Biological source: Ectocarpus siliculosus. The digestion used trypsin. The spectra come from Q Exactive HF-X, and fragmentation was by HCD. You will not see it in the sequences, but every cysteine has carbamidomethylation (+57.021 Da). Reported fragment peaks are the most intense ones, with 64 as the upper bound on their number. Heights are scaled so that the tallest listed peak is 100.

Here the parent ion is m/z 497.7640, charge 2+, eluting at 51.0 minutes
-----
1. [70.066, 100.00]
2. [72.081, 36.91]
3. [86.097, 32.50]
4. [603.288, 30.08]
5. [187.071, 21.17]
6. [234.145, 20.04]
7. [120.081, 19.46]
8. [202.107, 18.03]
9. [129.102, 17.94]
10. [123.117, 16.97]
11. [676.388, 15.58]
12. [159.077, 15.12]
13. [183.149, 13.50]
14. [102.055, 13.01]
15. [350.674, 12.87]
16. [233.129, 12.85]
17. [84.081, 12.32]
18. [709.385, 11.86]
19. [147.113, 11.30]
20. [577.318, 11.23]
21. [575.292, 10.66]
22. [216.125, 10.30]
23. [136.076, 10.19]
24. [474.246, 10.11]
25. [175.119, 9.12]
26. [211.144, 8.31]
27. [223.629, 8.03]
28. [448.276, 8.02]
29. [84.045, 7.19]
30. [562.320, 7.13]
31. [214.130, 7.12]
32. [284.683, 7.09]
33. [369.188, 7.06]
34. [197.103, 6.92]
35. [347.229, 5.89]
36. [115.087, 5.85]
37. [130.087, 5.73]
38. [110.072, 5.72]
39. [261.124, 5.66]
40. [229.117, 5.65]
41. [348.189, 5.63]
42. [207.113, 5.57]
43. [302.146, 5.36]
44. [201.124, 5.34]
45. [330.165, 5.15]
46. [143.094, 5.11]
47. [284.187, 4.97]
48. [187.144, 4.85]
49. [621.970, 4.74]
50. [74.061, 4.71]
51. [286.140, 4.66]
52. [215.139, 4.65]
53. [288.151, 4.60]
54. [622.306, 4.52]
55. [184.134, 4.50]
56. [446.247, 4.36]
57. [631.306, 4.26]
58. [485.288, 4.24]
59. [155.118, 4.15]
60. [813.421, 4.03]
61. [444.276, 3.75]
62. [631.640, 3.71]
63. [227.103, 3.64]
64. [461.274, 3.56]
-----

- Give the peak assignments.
  72.081 is imm(V), 86.097 is imm(L/I), 187.071 is b2, 234.145 is y2, 120.081 is imm(F), 129.102 is y1-H2O, 159.077 is a2, 84.081 is imm(K-NH3), 709.385 is y6, 147.113 is y1, 562.320 is y5, 130.087 is y1-NH3, 348.189 is y3, 74.061 is imm(T), 286.140 is b3, 461.274 is y4

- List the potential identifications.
  DAVFTLNSK (very high)

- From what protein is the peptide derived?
  Ubiquitin carboxyl-terminal hydrolase (Esi_0002_0014, D7FPW5), residues 364 to 372.

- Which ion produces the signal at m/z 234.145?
  The ion at m/z 234.145 is y2, corresponding to the last 2 residues (SK), charge 1+.

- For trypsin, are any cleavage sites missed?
  Missed cleavages: none.